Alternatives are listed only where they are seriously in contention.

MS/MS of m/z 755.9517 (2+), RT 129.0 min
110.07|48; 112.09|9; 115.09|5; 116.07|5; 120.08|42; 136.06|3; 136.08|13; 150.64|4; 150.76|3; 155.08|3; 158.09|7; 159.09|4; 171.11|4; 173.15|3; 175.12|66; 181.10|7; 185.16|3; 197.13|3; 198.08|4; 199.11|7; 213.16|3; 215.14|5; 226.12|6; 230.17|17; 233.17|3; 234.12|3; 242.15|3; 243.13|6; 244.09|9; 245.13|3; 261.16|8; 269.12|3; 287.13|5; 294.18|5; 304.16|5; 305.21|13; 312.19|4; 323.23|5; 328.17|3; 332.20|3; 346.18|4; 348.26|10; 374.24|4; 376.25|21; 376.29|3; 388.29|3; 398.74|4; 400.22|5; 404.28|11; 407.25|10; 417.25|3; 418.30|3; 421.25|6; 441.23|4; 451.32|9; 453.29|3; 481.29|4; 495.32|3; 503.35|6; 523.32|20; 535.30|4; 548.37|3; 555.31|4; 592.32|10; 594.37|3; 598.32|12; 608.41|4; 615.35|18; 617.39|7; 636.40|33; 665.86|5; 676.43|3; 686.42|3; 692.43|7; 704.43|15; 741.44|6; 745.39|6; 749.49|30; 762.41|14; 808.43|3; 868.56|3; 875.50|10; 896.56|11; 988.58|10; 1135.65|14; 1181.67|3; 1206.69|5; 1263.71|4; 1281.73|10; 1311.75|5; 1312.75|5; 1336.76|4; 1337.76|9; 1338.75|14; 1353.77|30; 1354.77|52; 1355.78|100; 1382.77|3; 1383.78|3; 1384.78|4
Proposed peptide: [TMTpro]-AFLLFPTIER (0.99)
Mods: a TMTpro tag on the N-terminus | Formula: C67[13C]7H116N14[15N]2O17 | Precursor error: +0.6 ppm | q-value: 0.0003 | Protein match: Lipid droplet-associated hydrolase (LDAH, Q9H6V9) | Position in protein: 160-169 | Organism: Homo sapiens | Residues whose order the peaks leave open: P6-T7
Fragment annotation: 112.09 immonium R-NH3, 120.08 immonium F, 158.09 y1-NH3, 175.12 y1, 287.13 y2-NH3, 294.18 internal PTI-H2O, 304.16 y2, 305.21 cleaved tag, 312.19 internal PTI, 328.17 internal FPT-H2O, 346.18 internal FPT, 348.26 a1, 374.24 internal FLL, 376.25 b1, 400.22 y3-NH3, 417.25 y3, 441.23 internal PTIE, 495.32 a2, 523.32 b2, 598.32 y5-NH3, 608.41 a3, 615.35 y5, 636.40 b3, 745.39 y6-NH3, 749.49 b4, 762.41 y6, 868.56 a5, 875.50 y7, 896.56 b5, 988.58 y8, 1135.65 y9

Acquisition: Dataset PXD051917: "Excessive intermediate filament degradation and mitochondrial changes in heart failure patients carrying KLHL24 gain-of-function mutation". The sample originates from Homo sapiens. Proteolysis: trypsin. Fragmentation by HCD; spectra measured on Orbitrap Exploris 480.